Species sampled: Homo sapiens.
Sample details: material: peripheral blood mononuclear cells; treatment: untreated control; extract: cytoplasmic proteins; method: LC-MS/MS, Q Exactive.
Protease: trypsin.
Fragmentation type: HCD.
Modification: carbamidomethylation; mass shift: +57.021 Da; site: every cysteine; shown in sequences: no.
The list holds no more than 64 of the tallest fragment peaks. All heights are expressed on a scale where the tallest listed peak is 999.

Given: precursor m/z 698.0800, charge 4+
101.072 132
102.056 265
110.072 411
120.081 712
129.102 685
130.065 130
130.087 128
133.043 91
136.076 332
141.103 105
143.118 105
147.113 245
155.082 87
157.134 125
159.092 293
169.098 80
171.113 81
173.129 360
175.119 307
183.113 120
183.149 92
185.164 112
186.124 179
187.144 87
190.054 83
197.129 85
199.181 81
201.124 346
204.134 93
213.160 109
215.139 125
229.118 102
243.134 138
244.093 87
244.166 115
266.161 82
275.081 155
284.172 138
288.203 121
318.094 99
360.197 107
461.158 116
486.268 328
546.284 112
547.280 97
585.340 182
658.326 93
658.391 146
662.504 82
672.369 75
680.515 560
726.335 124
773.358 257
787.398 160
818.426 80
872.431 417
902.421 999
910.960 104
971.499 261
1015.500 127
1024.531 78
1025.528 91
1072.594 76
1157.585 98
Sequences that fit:
  SRLEVSDDLENVCNWVVDTCLHK as its M+1 isotope 50%
  SRLEVSDDLEN[Deamidated]VCNWVVDTCLHK 25%
  SRLEVSDDLENVCN[Deamidated]WVVDTCLHK 15%
Source protein: Protein phosphatase 1B (PPM1B, O75688) | Location: 260-282
Fragment annotation, assuming the first: y1 = 147.113; y2 = 284.172; y6 = 773.358; y7 = 872.431; y8 = 971.499; y9 = 1157.585; b4 = 486.268; b5 = 585.340; b6 = 672.369; b7 = 787.398; b8 = 902.421; b9 = 1015.500; y1-H2O = 129.102; y1-NH3 = 130.087; y2-H2O = 266.161; internal SDD = 318.094; internal CNW = 461.158; E immonium = 102.056; H immonium = 110.072; C(cam) immonium = 133.043; W immonium = 159.092